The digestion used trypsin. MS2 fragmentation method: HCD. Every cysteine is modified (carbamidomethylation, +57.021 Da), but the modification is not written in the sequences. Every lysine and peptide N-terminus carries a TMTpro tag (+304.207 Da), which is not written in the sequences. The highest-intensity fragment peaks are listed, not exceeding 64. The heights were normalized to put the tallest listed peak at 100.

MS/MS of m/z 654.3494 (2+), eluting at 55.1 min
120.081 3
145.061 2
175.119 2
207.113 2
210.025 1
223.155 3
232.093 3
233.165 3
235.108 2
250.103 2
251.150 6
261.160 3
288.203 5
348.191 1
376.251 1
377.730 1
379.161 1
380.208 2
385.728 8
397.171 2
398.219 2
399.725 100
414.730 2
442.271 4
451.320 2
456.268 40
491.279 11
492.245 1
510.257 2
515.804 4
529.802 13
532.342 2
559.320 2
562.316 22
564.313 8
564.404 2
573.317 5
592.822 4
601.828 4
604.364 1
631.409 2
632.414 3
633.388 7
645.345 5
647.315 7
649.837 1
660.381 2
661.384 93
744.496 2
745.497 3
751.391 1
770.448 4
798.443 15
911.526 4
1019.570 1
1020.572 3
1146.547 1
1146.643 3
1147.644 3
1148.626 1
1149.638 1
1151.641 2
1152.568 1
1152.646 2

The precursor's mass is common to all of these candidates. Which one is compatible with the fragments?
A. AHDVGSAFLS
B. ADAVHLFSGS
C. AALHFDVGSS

Answer B: ADAVHLFSGS. Looking at matched b and y ions, we get 2 for A, 15 for B and 4 for C.

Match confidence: high
Peak identities: 399.725 [b5++], 661.384 [b4+], 456.268 [b6++], 562.316 [b3+], 798.443 [b5+], 529.802 [b7++], 491.279 [b2+], 564.313 [b8-H2O++], 647.315 [y6+], 633.388 [a4+], 251.150 [int. HL], 573.317 [b8++], 645.345 [prec-H2O++], 592.822 [b9-H2O++], 911.526 [b6+], 770.448 [a5+], 601.828 [b9++], 232.093 [y3-H2O+], 233.165 [int. LF-CO], 120.081 [Imm-F], 223.155 [int. HL-CO], 261.160 [int. LF], 235.108 [int. FS], 250.103 [y3+], 397.171 [y4+], 398.219 [int. HLF], 145.061 [y2-H2O+], 510.257 [y5+], 207.113 [int. FS-CO], 376.251 [b1+], 348.191 [int. LFS], 379.161 [y4-H2O+], 492.245 [y5-H2O+]